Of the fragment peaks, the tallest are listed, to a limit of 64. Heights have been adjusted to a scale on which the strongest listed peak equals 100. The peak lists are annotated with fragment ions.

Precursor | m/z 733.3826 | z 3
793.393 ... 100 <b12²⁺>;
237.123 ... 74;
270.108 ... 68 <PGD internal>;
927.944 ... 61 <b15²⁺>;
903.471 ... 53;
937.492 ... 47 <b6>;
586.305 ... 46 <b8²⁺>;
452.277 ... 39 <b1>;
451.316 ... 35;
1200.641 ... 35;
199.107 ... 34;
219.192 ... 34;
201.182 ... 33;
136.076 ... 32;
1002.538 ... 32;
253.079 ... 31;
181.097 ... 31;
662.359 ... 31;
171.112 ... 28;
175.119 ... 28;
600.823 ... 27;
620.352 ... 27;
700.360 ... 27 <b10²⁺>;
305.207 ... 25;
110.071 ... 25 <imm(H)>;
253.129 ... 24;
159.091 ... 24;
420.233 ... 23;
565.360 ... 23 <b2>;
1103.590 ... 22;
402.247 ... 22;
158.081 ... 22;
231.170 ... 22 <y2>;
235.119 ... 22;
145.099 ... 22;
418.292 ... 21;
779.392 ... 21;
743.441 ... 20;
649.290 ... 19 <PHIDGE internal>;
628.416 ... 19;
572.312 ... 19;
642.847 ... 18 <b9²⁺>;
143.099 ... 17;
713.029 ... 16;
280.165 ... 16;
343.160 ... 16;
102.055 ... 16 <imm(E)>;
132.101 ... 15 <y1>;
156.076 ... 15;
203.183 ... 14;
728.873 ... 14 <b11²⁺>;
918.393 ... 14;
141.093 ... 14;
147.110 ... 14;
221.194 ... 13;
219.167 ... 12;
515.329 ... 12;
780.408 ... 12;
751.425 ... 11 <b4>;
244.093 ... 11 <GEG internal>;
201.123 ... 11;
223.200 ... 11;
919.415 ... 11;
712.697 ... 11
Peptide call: (+304.21)-FIGEGEPHIDGEPGDLVI (0.99)
Modifications: an iTRAQ 8-plex tag on the N-terminus
Precursor mass error: +2.3 ppm
Cleavages seen: 12 of 17
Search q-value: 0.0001
Source protein: J domain-containing protein (C7M84_023346, A0A423U424)
Organism: Penaeus vannamei
Precursor neutral mass: 2197.126 Da

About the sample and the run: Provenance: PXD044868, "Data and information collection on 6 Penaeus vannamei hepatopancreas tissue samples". Sample: Penaeus vannamei. Sample conditions: material: hepatopancreas; treatment: white spot syndrome virus infection; time: 12 h post infection. Enzyme: trypsin. Spectrometer: Q Exactive HF.